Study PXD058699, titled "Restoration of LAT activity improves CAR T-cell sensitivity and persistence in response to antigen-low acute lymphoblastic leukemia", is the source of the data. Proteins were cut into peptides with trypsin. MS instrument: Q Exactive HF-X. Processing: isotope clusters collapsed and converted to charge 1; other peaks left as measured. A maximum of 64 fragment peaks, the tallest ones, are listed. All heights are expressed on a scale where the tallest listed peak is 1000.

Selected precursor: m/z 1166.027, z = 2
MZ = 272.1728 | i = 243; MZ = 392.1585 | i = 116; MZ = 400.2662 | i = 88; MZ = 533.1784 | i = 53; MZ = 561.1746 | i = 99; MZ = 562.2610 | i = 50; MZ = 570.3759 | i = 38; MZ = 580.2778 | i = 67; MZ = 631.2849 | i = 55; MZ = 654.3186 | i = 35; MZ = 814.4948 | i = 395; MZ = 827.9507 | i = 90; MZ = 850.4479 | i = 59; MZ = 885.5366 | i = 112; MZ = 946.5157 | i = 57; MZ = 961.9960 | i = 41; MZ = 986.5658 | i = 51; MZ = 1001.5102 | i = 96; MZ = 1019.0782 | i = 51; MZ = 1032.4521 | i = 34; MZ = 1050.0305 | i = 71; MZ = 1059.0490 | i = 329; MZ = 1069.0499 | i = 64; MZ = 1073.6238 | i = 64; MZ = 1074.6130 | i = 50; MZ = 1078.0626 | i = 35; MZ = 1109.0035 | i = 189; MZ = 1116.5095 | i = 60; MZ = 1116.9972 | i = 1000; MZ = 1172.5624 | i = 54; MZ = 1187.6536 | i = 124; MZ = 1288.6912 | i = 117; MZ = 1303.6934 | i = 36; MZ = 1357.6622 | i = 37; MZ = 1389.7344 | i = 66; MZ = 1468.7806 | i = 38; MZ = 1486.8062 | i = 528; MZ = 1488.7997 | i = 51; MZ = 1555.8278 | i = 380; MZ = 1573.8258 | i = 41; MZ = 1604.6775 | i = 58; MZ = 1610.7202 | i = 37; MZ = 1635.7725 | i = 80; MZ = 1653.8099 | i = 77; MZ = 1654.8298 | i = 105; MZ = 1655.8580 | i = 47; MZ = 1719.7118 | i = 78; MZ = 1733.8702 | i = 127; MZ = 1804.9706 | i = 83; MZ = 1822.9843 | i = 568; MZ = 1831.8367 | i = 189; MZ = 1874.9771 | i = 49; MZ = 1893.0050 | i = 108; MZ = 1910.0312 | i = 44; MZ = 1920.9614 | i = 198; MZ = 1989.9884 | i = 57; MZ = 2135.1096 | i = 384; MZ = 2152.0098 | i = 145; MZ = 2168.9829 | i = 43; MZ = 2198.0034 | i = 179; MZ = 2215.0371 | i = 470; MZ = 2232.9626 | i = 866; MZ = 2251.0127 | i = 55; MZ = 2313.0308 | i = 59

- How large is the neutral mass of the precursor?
  The calculation (m/z − 1.00728) × 2 returns 2330.039 Da.

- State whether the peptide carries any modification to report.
  Yes; phosphorylation on S3 and phosphorylation on S7.

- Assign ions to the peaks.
  * 272.1728 = y2 +PR
* 400.2662 = y3 +K
* 570.3759 = y5 +GL
* 814.4948 = y7 +PF
* 885.5366 = y8 +A
* 986.5658 = y9 +T
* 1073.6238 = y10 +S
* 1187.6536 = y11 +N
* 1288.6912 = y12 +T
* 1389.7344 = y13 +T
* 1486.8062 = y14 +P
* 1653.8099 = y15 +S[+79.9663]
* 1920.9614 = y18 +PAV
* 1468.7806 = y14-H2O
* 1555.8278 = y15-H3PO4
* 1635.7725 = y15-H2O
* 827.9507 = y16-H3PO4++
* 1822.9843 = y18-H3PO4
* 1989.9884 = y19-H3PO4
* 561.1746 = b5-H2O
* 580.2778 = b6-H3PO4

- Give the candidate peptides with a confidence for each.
  ENS[+79.9663]PAVS[+79.9663]PTTNSTAPFGLKPR
Confidence in the match: confident

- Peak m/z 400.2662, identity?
  The annotation at m/z 400.2662 is y3, which stands for the last 3 residues (KPR), charge 1+.

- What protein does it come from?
  Leucine-rich repeat and calponin homology domain-containing protein 1 (LRCH1, Q9Y2L9), residues 530 to 550.

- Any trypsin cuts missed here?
  No site was missed.

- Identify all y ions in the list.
  y2, y3, y5, y7, y8, y9, y10, y11, y12, y13, y14, y15 and y18.